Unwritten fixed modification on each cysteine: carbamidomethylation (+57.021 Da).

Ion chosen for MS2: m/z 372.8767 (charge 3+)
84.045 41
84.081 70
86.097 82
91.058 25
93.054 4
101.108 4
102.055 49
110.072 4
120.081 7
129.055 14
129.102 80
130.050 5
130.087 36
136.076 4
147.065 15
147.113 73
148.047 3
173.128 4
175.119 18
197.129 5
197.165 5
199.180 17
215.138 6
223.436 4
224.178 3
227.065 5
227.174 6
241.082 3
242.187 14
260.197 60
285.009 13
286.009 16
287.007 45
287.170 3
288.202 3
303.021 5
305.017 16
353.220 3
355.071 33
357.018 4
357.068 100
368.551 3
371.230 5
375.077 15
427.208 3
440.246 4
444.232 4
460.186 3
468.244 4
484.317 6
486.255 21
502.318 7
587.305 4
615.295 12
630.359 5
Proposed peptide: KIEDEEILK
ID confidence: 99%
Lower-ranked matches: none close
Mods: none
Elemental formula: C49H85N11O18
Precursor mass error: +0.8 ppm
Intensity explained: 57%
Bonds covered: 6 of 8
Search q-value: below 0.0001
Residues the ladder does not order: K1-I2, E6-I7
Peaks accounted for: imm. E-H2O at 84.045 | imm. K-NH3 at 84.081 | imm. L/I at 86.097 | a1 at 101.108 | imm. E at 102.055 | y1-H2O at 129.102 | y1-NH3 at 130.087 | y1 at 147.113 | b2-H2O at 224.178 | b2 at 242.187 | y2 at 260.197 | b3-H2O at 353.220 | b3 at 371.230 | b4-H2O at 468.244 | y4-H2O at 484.317 | b4 at 486.255 | y4 at 502.318 | a5 at 587.305 | b5 at 615.295

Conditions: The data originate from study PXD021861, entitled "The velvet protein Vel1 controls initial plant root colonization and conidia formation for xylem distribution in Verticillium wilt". The analysed material came from Verticillium dahliae JR2. Sample conditions: strain: JR2; material: mycelium; medium: potato dextrose medium; time: 72 h growth; extract: GFP-Trap affinity pull-down. Cleavage enzyme: trypsin. Spectra from Q Exactive HF. The peak lists were processed by MaxQuant, which moves fragments of known charge to their 1+ m/z.